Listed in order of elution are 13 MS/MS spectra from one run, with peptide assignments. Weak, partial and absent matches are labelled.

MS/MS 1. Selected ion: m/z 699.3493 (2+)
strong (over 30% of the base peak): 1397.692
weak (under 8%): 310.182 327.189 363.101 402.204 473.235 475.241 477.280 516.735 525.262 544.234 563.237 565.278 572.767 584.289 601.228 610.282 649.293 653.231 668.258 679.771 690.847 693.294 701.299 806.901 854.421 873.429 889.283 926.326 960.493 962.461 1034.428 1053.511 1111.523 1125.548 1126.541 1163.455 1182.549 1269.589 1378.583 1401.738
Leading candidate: unknown
Observed mass: 1396.684 Da

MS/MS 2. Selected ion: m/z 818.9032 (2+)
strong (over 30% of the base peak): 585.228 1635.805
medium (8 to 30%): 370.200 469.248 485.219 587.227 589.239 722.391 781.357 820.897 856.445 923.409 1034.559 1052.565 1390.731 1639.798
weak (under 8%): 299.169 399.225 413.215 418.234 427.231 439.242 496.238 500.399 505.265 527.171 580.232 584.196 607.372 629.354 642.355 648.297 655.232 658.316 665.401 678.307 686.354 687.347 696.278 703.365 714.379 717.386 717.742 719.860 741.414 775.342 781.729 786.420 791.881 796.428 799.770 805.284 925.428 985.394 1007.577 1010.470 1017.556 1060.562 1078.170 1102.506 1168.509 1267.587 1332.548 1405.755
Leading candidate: VQAAVGTSAAPVP[Oxidation]SDNH (prob. 25%); or VQAAVGTSAAPVPSDNH[Oxidation] (prob. 15%)
Too few site-determining ions to place the modification firmly.
Observed mass: 1635.792 Da
Ion assignments, taking the likeliest candidate: 585.228 y(5), 781.357 y(7), 923.409 y(9), 1010.470 y(10), 1168.509 y(12), 1267.587 y(13), 299.169 b(3), 370.200 b(4), 714.379 b(8), 856.445 b(10), 1052.565 b(12), 1034.559 b(12)-H2O

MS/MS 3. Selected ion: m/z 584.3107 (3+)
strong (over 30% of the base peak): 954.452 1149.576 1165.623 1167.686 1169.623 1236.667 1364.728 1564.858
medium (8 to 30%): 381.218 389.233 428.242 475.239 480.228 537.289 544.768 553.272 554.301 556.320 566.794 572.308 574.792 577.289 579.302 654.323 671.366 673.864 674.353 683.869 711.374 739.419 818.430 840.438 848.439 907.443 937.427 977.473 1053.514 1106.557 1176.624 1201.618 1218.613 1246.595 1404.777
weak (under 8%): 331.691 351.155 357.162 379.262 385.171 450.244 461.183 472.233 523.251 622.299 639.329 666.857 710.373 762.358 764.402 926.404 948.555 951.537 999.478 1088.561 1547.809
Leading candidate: ADSLQASLRPHADELK (prob. 98%)
Monoisotopic mass: 1749.9010 Da
Bond coverage: 8 of 15
Organism: Homo sapiens
Observed mass: 1749.910 Da
Cleavage: one end was not made by the enzyme
Ion assignments: 389.233 y(3), 1165.623 y(10), 1236.667 y(11), 1364.728 y(12), 739.419 y(13)^2, 1564.858 y(14), 840.438 y(15)^2, 1176.624 b(11), 673.864 y(12)-H2O^2, 674.353 y(12)-NH3^2, 1547.809 y(14)-NH3

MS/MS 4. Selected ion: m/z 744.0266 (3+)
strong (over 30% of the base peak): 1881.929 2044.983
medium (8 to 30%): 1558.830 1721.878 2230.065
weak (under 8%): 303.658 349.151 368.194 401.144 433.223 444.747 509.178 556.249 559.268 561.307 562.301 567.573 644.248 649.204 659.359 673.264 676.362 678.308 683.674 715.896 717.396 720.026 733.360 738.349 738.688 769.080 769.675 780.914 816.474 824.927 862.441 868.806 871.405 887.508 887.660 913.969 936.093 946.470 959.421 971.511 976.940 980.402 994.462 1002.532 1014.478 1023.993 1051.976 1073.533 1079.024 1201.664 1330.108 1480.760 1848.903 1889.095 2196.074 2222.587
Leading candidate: GQYC[Carbamidomethyl]YELDEK[Carbamidomethyl]AVRPGYPK (prob. 50%); or GQYC[Carbamidomethyl]YELDE[Carbamidomethyl]KAVRPGYPK (prob. 25%)
Too few site-determining ions to place the modification firmly.
Observed mass: 2229.058 Da
Ion assignments, taking the likeliest candidate: 561.307 y(5), 717.396 y(6), 816.474 y(7), 887.508 y(8), 1201.664 y(10), 1558.830 y(13), 1721.878 y(14), 1881.929 y(15), 2044.983 y(16), 349.151 b(3), 509.178 b(4), 1014.478 y(16)-NH3^2, 738.349 parent-NH3^3, 2230.065 parent, 738.688 parent-NH3^3+i

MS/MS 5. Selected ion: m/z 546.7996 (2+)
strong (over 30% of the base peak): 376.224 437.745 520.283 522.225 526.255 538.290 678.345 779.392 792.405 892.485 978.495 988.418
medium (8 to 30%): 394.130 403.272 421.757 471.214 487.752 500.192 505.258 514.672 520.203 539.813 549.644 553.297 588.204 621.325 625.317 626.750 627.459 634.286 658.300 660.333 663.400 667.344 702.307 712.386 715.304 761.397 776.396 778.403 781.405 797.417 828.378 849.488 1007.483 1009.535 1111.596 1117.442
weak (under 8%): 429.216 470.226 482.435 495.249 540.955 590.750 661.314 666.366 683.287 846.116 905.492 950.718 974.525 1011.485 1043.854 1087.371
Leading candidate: LSITGT[Dehydrated]YDLK (prob. 65%); or LSITGTYD[Dehydrated]LK (prob. 20%)
Too few site-determining ions to place the modification firmly.
Organism: Homo sapiens
Observed mass: 1091.585 Da
Ion assignments, taking the likeliest candidate: 538.290 y(4), 621.325 y(5), 678.345 y(6), 779.392 y(7), 892.485 y(8), 520.283 y(4)-H2O, 660.333 y(6)-H2O, 661.314 y(6)-NH3, 761.397 y(7)-H2O, 437.745 y(8)-H2O^2

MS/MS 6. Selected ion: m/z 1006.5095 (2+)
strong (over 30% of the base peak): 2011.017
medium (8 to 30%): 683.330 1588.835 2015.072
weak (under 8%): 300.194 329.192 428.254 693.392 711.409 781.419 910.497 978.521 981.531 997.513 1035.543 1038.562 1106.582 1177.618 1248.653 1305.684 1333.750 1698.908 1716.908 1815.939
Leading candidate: unidentified
Observed mass: 2011.004 Da

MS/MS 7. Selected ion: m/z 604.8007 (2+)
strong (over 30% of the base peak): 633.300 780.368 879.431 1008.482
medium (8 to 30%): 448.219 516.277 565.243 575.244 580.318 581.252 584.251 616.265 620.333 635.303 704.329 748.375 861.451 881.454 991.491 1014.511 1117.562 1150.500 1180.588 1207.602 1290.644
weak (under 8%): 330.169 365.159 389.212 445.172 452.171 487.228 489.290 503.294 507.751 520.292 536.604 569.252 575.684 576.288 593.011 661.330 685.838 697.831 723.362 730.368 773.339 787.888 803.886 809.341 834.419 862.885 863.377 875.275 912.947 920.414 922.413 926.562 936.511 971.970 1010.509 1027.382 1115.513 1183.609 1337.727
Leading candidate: SIEVFGQFN[Ammonia-loss]GK (prob. 65%)
Observed mass: 1207.587 Da
Ion assignments: 448.219 y(4), 633.300 y(6), 780.368 y(7), 879.431 y(8), 1008.482 y(9), 330.169 b(3), 616.265 y(6)-NH3

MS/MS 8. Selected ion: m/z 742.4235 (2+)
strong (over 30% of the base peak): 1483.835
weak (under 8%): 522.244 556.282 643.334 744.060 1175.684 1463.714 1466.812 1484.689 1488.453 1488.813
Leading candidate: RHP[Oxidation]DYSVVLLLR (prob. 20%); or RH[Oxidation]PDYSVVLLLR (prob. 10%)
Too few site-determining ions to place the modification firmly.
Observed mass: 1482.832 Da
Ion assignments, taking the likeliest candidate: 522.244 b(4), 1483.835 parent

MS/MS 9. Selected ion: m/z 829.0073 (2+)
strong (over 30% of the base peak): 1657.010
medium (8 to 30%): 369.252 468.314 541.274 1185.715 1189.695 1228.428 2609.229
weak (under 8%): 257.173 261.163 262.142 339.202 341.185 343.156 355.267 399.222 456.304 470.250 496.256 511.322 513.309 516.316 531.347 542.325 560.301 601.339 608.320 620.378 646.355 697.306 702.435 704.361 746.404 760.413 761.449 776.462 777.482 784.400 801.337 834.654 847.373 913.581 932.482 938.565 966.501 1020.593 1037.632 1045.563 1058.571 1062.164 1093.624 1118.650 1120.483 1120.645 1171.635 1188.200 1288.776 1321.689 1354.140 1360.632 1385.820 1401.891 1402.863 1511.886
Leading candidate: [Carbamidomethyl]-VVLVAVDKGVFVLNK (prob. 40%)
Observed mass: 1656.000 Da
Ion assignments: 620.378 y(5), 776.462 y(7), 1118.650 y(10), 1189.695 y(11), 1288.776 y(12), 369.252 b(3), 468.314 b(4), 938.565 b(9), 1037.632 b(10), 1020.593 b(10)-NH3, 1657.010 parent

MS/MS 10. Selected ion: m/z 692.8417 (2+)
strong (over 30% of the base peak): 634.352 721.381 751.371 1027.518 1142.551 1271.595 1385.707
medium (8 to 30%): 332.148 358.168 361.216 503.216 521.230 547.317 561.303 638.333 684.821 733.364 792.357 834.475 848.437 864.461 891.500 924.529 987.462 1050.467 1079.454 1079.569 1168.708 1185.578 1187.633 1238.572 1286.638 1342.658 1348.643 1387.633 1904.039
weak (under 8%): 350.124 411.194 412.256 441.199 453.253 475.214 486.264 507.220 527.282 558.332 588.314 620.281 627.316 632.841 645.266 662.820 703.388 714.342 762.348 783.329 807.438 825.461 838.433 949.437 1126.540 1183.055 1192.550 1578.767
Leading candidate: IEDYINEFSVR (prob. 99%)
Monoisotopic mass: 1383.6670 Da
Bond coverage: 6 of 10
Organism: Homo sapiens
Observed mass: 1383.669 Da
Cleavage: one end was not made by the enzyme
Ion assignments: 361.216 y(3), 751.371 y(6), 864.461 y(7), 1027.518 y(8), 1142.551 y(9), 1271.595 y(10), 358.168 b(3), 521.230 b(4), 733.364 y(6)-H2O, 503.216 b(4)-H2O, 1192.550 b(10)-H2O

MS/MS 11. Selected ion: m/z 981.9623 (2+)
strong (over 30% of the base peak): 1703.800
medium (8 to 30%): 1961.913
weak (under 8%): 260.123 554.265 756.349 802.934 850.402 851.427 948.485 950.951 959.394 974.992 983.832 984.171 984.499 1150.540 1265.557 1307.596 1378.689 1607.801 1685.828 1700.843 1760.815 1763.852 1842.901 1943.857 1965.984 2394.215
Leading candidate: [Carbamidomethyl]-TTPPMLDSDGSFFLYSK (prob. 40%)
Observed mass: 1961.910 Da
Ion assignments: 948.485 y(8), 1150.540 y(10), 1265.557 y(11), 1703.800 y(15), 260.123 b(2), 554.265 internal PPMLD

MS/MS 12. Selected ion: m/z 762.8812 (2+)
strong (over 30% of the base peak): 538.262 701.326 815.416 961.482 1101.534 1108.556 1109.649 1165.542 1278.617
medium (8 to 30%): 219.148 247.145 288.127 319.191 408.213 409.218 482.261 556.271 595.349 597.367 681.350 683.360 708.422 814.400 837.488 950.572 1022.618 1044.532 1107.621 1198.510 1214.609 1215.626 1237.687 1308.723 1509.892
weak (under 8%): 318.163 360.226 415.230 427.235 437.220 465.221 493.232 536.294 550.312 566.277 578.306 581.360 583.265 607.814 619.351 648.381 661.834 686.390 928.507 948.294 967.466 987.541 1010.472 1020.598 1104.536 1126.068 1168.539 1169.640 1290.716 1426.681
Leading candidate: VFLGM[Oxidation]FLYEYAR (prob. 99%)
Monoisotopic mass: 1523.7483 Da
Bond coverage: 7 of 11
Organism: Homo sapiens
Observed mass: 1523.748 Da
Cleavage: one end was not made by the enzyme
Ion assignments: 409.218 y(3), 538.262 y(4), 701.326 y(5), 814.400 y(6), 961.482 y(7), 1165.542 y(9), 583.265 y(9)^2, 1278.617 y(10), 247.145 b(2), 360.226 b(3), 1101.534 y(9)-CH4SO, 219.148 a(2)

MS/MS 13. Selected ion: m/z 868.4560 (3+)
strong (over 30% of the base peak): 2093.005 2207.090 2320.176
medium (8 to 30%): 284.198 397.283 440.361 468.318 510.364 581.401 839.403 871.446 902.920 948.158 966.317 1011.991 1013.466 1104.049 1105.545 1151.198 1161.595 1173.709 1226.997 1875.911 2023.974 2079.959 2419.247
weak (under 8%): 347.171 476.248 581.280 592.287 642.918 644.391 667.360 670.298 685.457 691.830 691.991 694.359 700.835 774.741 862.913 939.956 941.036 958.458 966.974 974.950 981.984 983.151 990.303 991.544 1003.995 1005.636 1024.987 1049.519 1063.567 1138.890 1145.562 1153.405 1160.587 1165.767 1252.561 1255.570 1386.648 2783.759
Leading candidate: ALVLIAFAQYLQQC[Carbamidomethyl]PFEDHVKL (prob. 90%)
Monoisotopic mass: 2602.3618 Da
Bond coverage: 7 of 21
Organism: Homo sapiens
Observed mass: 2602.346 Da
Cleavage: one end was not made by the enzyme
Ion assignments: 700.835 y(11)^2, 1875.911 y(15), 1011.991 y(16)^2, 2207.090 y(18), 1104.049 y(18)^2, 2320.176 y(19), 1160.587 y(19)^2, 2419.247 y(20), 284.198 b(3), 397.283 b(4), 510.364 b(5), 581.401 b(6), 1255.570 y(10)-NH3, 691.830 y(11)-H2O^2, 347.171 internal FAQ, 476.248 internal AQYL

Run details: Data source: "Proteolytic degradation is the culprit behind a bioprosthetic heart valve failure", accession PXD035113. The analysed material came from Homo sapiens. Enzymatic digestion was performed using trypsin. Mass spectrometer: maXis.